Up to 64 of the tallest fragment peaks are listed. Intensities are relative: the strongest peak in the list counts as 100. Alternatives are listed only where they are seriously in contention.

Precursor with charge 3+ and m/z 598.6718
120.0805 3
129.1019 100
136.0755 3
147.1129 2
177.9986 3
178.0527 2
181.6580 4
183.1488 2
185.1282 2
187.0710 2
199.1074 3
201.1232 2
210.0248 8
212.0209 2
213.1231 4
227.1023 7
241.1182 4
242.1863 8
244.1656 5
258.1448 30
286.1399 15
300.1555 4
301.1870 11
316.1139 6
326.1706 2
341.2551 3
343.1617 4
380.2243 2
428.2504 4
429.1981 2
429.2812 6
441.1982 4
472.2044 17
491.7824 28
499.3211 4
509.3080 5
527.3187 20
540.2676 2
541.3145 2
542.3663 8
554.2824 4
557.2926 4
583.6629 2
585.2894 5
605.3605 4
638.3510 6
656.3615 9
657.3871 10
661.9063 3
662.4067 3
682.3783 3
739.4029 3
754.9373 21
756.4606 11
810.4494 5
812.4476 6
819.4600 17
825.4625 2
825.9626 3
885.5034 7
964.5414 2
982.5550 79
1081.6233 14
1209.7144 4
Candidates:
- (+57.02)-VEGEIKVPEVDIKGPK - 0.85
Backbone bonds with an ion: 15 of 15
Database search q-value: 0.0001
Observed mass: 1792.994 Da
Order not shown by the fragments: none
Fragment ions: {"y1": 147.1129, "y2": 244.1656, "y3": 301.1870, "y4": 429.2812, "y5": 542.3663, "y6": 657.3871, "y7": 756.4606, "y8": 885.5034, "y9": 982.5550, "y9++": 491.7824, "y10": 1081.6233, "y10++": 541.3145, "y11": 1209.7144, "y11++": 605.3605, "y12++": 661.9063, "y14++": 754.9373, "y15++": 819.4600, "b2": 286.1399, "b3": 343.1617, "b4": 472.2044, "b5": 585.2894, "b7": 812.4476, "y9-H2O": 964.5414, "y15-H2O++": 810.4494, "a1": 129.1019, "a2": 258.1448, "a5": 557.2926, "int EG": 187.0710, "int PE-CO": 199.1074, "int PE": 227.1023, "int IK": 242.1863, "int GEI": 300.1555, "int EGE": 316.1139, "int VPE": 326.1706, "int IKV": 341.2551, "int GEIK": 428.2504, "int EGEI": 429.1981, "int PEVD": 441.1982, "int PEVDI": 554.2824, "int PEVDIK": 682.3783, "y12++ M+1": 662.4067}

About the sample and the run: Species: Mus musculus. Experimental condition: material: keratinocytes; genotype: Cre-inducible TurboID-MAP3K1 transgenic. Proteolytic enzyme: trypsin. Spectra from Orbitrap Eclipse, fragmentation method HCD.